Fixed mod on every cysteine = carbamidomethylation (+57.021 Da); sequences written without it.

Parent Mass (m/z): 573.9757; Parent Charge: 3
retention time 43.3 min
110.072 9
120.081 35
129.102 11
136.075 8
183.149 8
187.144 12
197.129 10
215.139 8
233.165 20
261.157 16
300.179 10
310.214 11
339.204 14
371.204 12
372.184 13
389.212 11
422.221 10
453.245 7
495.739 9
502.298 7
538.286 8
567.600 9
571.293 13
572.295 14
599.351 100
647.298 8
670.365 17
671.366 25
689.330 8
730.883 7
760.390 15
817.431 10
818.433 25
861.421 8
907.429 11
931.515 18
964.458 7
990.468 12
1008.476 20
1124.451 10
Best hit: FLDRDLM[Oxidation]TLPIQNK (0.99)
Calculated mass: 1718.9025 Da
Mass error: +1.6 ppm
Share of listed intensity explained: 60%
Protein match: Ferrochelatase, mitochondrial (FECH, P22830)
Protein positions: 93-106
Order taken from the database: F1-L2, D3-L6, Q12-K14
What each peak is:
- immonium F, 120.081
- y1-H2O, 129.102
- TL-CO internal, 187.144
- TL-H2O internal, 197.129
- TL internal, 215.139
- a2, 233.165
- b2, 261.157
- y5^2+, 300.179
- PIQ internal, 339.204
- y3-H2O, 371.204
- y3-NH3, 372.184
- y3, 389.212
- PIQN internal, 453.245
- b8-H2O^2+, 495.739
- y4, 502.298
- y5, 599.351
- b6, 760.390
- b7, 907.429
- b8-H2O, 990.468
- b8, 1008.476

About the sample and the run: The sample was taken from Homo sapiens. Tandem mass spectra were obtained by HCD.